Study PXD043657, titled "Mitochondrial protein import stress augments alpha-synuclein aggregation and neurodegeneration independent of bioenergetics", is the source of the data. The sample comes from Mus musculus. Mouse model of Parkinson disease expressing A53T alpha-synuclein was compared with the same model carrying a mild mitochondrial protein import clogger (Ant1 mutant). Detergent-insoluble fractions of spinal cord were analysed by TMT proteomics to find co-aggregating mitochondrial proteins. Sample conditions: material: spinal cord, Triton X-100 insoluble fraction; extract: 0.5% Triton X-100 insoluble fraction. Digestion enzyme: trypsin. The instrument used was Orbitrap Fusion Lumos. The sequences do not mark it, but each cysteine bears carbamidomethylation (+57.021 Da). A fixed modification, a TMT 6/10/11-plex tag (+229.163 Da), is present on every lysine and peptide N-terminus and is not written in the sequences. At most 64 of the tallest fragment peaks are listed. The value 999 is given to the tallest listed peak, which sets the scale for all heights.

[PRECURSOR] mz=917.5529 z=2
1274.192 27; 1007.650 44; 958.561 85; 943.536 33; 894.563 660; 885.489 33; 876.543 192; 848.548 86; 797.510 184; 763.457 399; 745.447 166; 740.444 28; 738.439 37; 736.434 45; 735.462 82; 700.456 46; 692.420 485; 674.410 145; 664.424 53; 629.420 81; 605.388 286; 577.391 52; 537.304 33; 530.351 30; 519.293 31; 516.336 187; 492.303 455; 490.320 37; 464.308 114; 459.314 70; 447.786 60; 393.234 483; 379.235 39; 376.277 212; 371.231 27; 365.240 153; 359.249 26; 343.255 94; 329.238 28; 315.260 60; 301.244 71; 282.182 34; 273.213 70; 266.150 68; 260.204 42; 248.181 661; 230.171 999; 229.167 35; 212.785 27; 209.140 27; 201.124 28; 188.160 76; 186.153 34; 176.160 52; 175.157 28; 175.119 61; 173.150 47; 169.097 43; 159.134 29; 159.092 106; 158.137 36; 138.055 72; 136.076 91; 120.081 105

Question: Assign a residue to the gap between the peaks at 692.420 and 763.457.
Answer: It works out to 71.037, which fits alanine (A) (residue mass 71.037).

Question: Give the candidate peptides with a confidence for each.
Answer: YVISAIPPALGM(+15.99)K
Confidence: 0.99

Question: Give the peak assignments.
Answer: 136.076 immonium Y; 169.097 internal PA; 201.124 internal IS; 230.171 cleaved tag; 266.150 internal PPA; 282.182 internal AIP; 359.249 y1-NH3; 365.240 a1; 371.231 internal VISA; 376.277 y1; 379.235 internal AIPP; 393.234 b1; 459.314 y2-CH4SO; 464.308 a2; 492.303 b2; 516.336 y3-CH4SO; 577.391 a3; 605.388 b3; 629.420 y4-CH4SO; 664.424 a4; 674.410 b4-H2O; 692.420 b4; 700.456 y5-CH4SO; 735.462 a5; 745.447 b5-H2O; 763.457 b5; 797.510 y6-CH4SO; 848.548 a6; 876.543 b6; 894.563 y7-CH4SO; 958.561 y7; 1007.650 y8-CH4SO